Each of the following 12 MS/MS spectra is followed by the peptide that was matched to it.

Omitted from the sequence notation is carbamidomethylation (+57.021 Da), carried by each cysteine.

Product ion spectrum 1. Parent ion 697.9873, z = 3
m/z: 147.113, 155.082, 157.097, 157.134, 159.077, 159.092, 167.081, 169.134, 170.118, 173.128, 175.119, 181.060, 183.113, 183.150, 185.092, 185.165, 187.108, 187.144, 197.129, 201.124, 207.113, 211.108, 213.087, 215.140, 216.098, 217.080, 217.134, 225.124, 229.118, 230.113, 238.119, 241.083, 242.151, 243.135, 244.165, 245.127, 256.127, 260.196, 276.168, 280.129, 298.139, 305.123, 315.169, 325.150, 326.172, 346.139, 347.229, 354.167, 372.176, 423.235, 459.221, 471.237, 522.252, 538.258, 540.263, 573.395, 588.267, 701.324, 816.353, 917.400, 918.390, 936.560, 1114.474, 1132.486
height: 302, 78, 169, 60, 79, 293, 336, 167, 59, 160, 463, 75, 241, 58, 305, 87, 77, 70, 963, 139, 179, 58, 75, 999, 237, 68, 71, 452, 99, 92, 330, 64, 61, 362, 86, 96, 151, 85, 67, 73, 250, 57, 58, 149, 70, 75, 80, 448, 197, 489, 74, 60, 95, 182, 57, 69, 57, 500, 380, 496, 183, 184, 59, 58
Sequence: EIEVSFPSASQTDYDFTR (confidence 99%)
PTMs: none; Formula: C92H134N22O34; Stretches of unproven order: E1-I2, S5-A9, S10-Q11
Explained peaks: 215.14 is a2, 701.32 is y5, 917.40 is y7, 423.24 is y3, 175.12 is y1, 225.12 is b2-H2O, 354.17 is b3-H2O, 816.35 is y6, 243.14 is b2, 167.08 is internal PS-H2O, 238.12 is internal PSA-H2O, 185.09 is internal PS, 216.10 is internal SQ, 372.18 is b3, 538.26 is y4, 157.10 is internal PS-CO, 256.13 is internal PSA, 201.12 is internal EV-CO, 229.12 is internal EV, 245.13 is internal FP, 230.11 is internal QT, 159.08 is internal SA, 187.11 is internal VS, 217.13 is internal FP-CO, 217.08 is internal TD, 276.17 is y2, 471.24 is b4, 1114.47 is y9-H2O, 1132.49 is y9, 211.11 is internal EV-H2O, 540.26 is b5-H2O

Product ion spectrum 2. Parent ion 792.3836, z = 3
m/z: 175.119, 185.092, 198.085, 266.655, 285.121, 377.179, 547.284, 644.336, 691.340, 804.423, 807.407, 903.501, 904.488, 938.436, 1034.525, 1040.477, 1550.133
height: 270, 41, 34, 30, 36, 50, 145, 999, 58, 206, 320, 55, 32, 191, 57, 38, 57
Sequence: KDLYGNIVMSGGTTMYPGLSDR (confidence 90%)
PTMs: none; Formula: C102H163N27O34S2; Stretches of unproven order: K1-N6, S10-T14, G18-L19, S20-D21
Explained peaks: 644.34 is y6, 807.41 is y7, 175.12 is y1, 804.42 is b7, 938.44 is y8, 547.28 is y5, 691.34 is b6, 1034.53 is b9, 903.50 is b8, 377.18 is y3

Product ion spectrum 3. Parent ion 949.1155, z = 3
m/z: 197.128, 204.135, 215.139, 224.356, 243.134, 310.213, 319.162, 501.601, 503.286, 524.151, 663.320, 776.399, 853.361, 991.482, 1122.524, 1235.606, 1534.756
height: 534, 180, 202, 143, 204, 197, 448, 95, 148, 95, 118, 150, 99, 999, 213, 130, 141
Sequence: ELLSSYGFDGDETPVIMGSALCALDGK (confidence 90%)
PTMs: only the fixed ones; Formula: C123H193N29O44S2; Stretches of unproven order: E1-L2, L3-V15, G18-A20, A23-L24, G26-K27
Explained peaks: 991.48 is y10, 197.13 is internal PV, 319.16 is y3, 1122.52 is y11, 243.13 is b2, 215.14 is a2, 310.21 is internal PVI, 204.14 is y2, 776.40 is y7, 503.29 is y5, 1235.61 is y12, 663.32 is y6

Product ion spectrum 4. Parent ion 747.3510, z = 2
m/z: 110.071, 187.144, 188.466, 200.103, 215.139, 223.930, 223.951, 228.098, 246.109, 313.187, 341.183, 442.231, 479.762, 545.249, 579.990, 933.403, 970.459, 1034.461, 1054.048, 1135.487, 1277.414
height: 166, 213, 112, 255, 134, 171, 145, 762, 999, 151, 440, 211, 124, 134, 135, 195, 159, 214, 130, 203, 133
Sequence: SGTLTTSETAHNM(ox)K (confidence 90%)
PTMs: oxidation on M13; Formula: C59H100N18O25S; Stretches of unproven order: S1-T3, S7-A10, H11-K14
Explained peaks: 246.11 is b3, 228.10 is b3-H2O, 341.18 is b4-H2O, 1034.46 is y9, 187.14 is internal TL-CO, 442.23 is b5-H2O, 1135.49 is y10, 933.40 is y8, 110.07 is imm H, 970.46 is y9-CH4SO, 215.14 is internal TL, 545.25 is y4

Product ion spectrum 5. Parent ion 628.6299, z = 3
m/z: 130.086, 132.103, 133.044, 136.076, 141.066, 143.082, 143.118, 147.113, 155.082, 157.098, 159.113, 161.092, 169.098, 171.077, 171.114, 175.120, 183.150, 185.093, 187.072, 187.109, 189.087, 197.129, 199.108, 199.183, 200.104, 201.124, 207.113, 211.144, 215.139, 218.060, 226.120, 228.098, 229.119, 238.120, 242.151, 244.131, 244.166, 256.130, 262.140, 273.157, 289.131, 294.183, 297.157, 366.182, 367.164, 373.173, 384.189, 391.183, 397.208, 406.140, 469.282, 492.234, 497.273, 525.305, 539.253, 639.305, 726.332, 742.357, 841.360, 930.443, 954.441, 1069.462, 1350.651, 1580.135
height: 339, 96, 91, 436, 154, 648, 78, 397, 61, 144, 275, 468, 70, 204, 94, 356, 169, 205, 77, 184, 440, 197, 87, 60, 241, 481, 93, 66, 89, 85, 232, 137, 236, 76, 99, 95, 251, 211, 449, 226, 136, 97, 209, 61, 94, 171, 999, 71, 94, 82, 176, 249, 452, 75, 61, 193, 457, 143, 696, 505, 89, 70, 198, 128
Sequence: STGCKPIADIDSFTEDK (confidence 99%)
PTMs: only the fixed ones; Formula: C79H126N20O31S; Stretches of unproven order: S1-T2, G3-C4, P6-A8
Explained peaks: 841.36 is y7, 930.44 is b9, 161.09 is a2, 726.33 is y6, 262.14 is y2, 189.09 is b2, 147.11 is y1, 130.09 is y1-NH3, 492.23 is y4, 171.08 is b2-H2O, 1350.65 is y12, 639.31 is y5, 373.17 is y3-H2O, 228.10 is b3-H2O, 244.13 is y2-H2O, 397.21 is internal PIAD, 133.04 is imm C(cam), 954.44 is y8, 406.14 is b4, 391.18 is y3, 1069.46 is y9

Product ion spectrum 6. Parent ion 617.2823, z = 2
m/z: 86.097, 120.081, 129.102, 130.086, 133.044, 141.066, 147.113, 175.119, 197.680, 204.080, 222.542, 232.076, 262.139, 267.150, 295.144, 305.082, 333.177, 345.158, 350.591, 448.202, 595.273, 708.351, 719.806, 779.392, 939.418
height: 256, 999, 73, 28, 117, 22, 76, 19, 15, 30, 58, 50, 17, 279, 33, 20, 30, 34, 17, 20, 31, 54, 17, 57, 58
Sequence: FFCALFDADK (confidence 99%)
PTMs: only the fixed ones; Formula: C58H80N12O16S; Stretches of unproven order: none
Explained peaks: 120.08 is imm F, 267.15 is a2, 86.10 is imm L/I, 133.04 is imm C(cam), 147.11 is y1, 129.10 is y1-H2O, 939.42 is y8, 779.39 is y7, 708.35 is y6, 232.08 is internal CA, 345.16 is internal CAL, 295.14 is b2, 595.27 is y5, 333.18 is y3, 204.08 is internal CA-CO, 130.09 is y1-NH3, 448.20 is y4, 262.14 is y2

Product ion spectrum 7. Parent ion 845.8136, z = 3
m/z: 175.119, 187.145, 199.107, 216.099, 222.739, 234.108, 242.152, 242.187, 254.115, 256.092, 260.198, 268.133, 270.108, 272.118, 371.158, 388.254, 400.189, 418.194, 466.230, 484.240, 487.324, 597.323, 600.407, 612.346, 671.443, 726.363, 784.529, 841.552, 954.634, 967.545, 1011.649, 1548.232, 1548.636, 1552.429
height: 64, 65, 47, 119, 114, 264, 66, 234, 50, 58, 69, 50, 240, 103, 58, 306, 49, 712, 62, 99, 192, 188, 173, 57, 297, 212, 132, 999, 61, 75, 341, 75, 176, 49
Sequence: IKPGDTLIEPTSGNTGIGLALVGAIK (confidence 90%)
PTMs: none; Formula: C113H195N29O36; Stretches of unproven order: I1-K2, P3-E9, P10-T15, G23-A24, I25-K26
Explained peaks: 841.55 is y9, 1011.65 is y11, 388.25 is y4, 671.44 is y7, 270.11 is internal PGD, 242.19 is b2, 487.32 is y5, 597.32 is internal PGDTLI, 600.41 is y6, 784.53 is y8, 216.10 is internal NT, 484.24 is internal PGDTL, 967.55 is b9, 260.20 is y2, 242.15 is internal GLA, 954.63 is y10, 371.16 is internal PGDT, 199.11 is internal PT

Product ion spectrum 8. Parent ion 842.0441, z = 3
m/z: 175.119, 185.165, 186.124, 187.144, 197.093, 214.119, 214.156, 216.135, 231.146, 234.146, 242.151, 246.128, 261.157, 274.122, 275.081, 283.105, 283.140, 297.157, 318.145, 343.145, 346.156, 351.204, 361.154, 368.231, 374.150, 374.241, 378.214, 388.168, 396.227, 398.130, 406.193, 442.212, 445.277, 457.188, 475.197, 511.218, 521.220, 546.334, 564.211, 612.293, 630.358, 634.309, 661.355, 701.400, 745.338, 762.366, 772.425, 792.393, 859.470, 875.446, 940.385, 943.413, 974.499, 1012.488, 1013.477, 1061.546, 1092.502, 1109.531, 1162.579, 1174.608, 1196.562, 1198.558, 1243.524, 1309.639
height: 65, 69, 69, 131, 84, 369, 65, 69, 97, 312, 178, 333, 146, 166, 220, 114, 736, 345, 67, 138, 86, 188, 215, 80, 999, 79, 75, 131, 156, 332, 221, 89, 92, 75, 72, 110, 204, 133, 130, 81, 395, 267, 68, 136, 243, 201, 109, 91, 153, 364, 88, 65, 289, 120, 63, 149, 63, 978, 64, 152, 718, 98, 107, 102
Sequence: EGNDLYHEM(ox)QETSVIQLDGDSK (confidence 90%)
PTMs: oxidation on M9; Formula: C104H162N28O43S; Stretches of unproven order: E1-E11, G19-D20, S21-K22
Explained peaks: 875.45 is y8, 398.13 is b4-H2O, 234.15 is y2, 974.50 is y9, 634.31 is y6, 745.34 is y7-NH3, 406.19 is y4, 521.22 is y5, 762.37 is y7, 1061.55 is y10, 283.11 is b3-H2O, 511.22 is b5-H2O, 940.39 is b8-H2O, 216.14 is y2-H2O, 1162.58 is y11

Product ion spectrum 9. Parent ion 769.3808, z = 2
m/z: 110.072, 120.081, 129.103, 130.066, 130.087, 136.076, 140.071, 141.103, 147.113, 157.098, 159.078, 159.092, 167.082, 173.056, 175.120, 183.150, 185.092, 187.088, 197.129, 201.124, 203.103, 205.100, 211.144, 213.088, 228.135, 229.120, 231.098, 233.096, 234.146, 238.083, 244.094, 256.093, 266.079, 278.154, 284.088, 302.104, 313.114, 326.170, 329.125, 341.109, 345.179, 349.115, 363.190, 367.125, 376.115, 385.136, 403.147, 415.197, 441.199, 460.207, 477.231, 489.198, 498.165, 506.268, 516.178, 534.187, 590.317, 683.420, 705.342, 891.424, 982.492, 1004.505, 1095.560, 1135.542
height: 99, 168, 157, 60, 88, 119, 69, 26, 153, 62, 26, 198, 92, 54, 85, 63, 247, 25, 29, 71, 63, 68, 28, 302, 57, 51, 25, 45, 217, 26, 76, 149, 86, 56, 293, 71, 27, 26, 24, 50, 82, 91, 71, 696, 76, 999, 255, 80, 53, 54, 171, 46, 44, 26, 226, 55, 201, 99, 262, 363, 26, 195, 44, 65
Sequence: ETPDLDTFIEVMK (confidence 90%)
PTMs: none; Formula: C68H108N14O24S; Stretches of unproven order: E1-T2, P3-L5, D6-I9, E10-V11
Explained peaks: 213.09 is b2-H2O, 120.08 is imm F, 129.10 is y1-H2O, 147.11 is y1, 130.09 is y1-NH3, 203.10 is a2, 278.15 is y2, 506.27 is y4, 982.49 is y8, 231.10 is b2

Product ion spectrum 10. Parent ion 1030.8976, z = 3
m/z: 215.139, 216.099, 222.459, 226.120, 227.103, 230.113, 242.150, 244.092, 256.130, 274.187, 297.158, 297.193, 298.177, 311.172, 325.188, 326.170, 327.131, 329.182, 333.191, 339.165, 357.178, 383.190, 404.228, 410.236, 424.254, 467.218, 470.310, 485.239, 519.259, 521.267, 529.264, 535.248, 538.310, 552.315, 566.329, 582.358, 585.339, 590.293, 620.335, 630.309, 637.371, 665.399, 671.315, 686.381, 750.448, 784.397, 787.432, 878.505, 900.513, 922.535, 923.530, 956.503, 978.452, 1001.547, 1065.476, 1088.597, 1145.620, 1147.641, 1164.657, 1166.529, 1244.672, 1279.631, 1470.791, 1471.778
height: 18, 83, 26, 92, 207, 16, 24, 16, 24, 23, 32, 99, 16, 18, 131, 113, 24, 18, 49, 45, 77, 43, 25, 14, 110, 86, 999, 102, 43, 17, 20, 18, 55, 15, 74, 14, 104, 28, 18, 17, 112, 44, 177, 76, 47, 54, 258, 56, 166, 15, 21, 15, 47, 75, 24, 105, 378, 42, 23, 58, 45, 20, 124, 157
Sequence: AGIPAGVVNVITALENTPEVGSTLTTDPVVR (confidence 99%)
PTMs: none; Formula: C135H228N36O46; Stretches of unproven order: A1-I3, P4-A5, G6-V7, N9-V10, I11-T17, P18-E19, P28-V29, V30-R31
Explained peaks: 470.31 is y4, 1145.62 is y11, 787.43 is y7, 227.10 is internal PE, 900.51 is y8, 325.19 is internal PAGV, 1470.79 is y14, 326.17 is internal PEV, 424.25 is internal PAGVV, 1088.60 is y10, 585.34 is y5, 226.12 is internal PAG, 216.10 is internal NT, 357.18 is internal LEN, 686.38 is y6, 1001.55 is y9, 566.33 is b7, 878.51 is b10, 1244.67 is y12, 339.17 is internal LEN-H2O, 665.40 is b8, 383.19 is internal PEVG, 242.15 is b3, 274.19 is y2, 215.14 is internal IT, 244.09 is internal EN, 410.24 is b5

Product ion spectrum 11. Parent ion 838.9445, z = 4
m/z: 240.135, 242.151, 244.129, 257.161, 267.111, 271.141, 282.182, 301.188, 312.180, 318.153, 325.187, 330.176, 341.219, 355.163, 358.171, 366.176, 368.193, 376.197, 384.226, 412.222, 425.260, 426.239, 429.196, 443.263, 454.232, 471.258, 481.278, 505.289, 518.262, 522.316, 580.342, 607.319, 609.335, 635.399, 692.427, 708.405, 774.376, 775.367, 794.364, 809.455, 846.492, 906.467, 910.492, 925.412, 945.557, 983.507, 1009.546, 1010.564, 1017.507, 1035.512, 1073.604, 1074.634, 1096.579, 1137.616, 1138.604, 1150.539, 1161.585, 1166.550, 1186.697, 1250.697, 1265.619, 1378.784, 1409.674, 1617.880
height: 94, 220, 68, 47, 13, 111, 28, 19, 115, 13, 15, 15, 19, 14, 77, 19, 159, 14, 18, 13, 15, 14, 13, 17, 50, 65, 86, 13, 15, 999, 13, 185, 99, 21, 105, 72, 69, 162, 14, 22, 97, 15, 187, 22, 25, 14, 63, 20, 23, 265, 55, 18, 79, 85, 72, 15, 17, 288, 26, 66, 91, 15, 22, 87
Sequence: LQVEHPTTEMVSGVNLPAAQLQVAM(ox)GIPLHR (confidence 99%)
PTMs: oxidation on M25; Formula: C146H242N42O44S2; Stretches of unproven order: L1-Q2, E4-H5, P6-T8, S12-G13, V14-L16, P17-A19, A24-M25, H30-R31
Explained peaks: 522.32 is y4, 1166.55 is b10, 1035.51 is b9, 242.15 is b2, 910.49 is y8, 607.32 is b5, 368.19 is internal PAAQ, 312.18 is y2, 271.14 is internal GVN, 692.43 is y6, 609.34 is internal PAAQLQ, 846.49 is y8-CH4SO, 240.14 is internal PAA, 1265.62 is b11, 1617.88 is y15, 481.28 is internal PAAQL, 1137.62 is y10, 358.17 is internal SGVN, 244.13 is internal VSG, 1250.70 is y11, 1009.55 is y9, 282.18 is internal LPA, 945.56 is y9-CH4SO, 1017.51 is b9-H2O, 1409.67 is b13, 809.46 is y15 2+, 635.40 is y5, 341.22 is b3, 366.18 is internal VEH, 384.23 is internal GVNL, 906.47 is b8, 425.26 is y3, 1378.78 is y12, 518.26 is b9 2+, 325.19 is internal NLP, 267.11 is internal EH, 429.20 is internal PTTE, 505.29 is y9 2+

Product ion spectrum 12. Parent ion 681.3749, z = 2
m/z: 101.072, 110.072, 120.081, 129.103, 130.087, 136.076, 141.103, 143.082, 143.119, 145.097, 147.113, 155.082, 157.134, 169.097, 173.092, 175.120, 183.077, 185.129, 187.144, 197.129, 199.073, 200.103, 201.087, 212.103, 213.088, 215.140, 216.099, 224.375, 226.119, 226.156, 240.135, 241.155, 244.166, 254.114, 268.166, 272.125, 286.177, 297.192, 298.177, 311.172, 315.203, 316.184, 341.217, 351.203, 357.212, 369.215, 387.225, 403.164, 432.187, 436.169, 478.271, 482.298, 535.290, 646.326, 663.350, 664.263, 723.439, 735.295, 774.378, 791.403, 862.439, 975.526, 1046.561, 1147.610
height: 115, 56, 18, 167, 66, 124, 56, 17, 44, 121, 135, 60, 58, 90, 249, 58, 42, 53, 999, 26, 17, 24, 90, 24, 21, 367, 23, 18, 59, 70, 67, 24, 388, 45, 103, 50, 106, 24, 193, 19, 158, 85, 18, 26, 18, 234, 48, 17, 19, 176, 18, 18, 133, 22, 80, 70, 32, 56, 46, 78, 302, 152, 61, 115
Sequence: TLTALAQQGYAPK (confidence 99%)
PTMs: none; Formula: C61H100N16O19; Stretches of unproven order: T1-L2
Explained peaks: 187.14 is a2, 244.17 is y2, 215.14 is b2, 862.44 is y8, 173.09 is internal TA, 369.22 is b4-H2O, 298.18 is b3-H2O, 129.10 is y1-H2O, 315.20 is y3, 975.53 is y9, 147.11 is y1, 535.29 is y5, 136.08 is imm Y, 145.10 is internal TA-CO, 101.07 is imm Q, 1147.61 is y11, 286.18 is internal LTA, 268.17 is internal LTA-H2O, 169.10 is internal AP, 316.18 is b3, 663.35 is y6, 791.40 is y7, 226.16 is y2-H2O, 130.09 is y1-NH3, 1046.56 is y10, 155.08 is internal TA-H2O, 157.13 is internal AL-CO, 141.10 is internal AP-CO, 185.13 is internal AL, 387.23 is b4, 774.38 is y7-NH3, 197.13 is b2-H2O, 200.10 is internal AQ, 297.19 is y3-H2O, 646.33 is y6-NH3, 357.21 is internal TALA, 478.27 is y4, 482.30 is b5-H2O

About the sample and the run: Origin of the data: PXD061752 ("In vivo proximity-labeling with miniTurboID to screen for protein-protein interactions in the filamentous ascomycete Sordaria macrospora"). Source organism: Sordaria macrospora. Protease: trypsin. The mass spectrometer used for acquisition was Q Exactive HF. These are deconvoluted peaks, so an ion of higher charge, the precursor included, can appear at its 1+ m/z.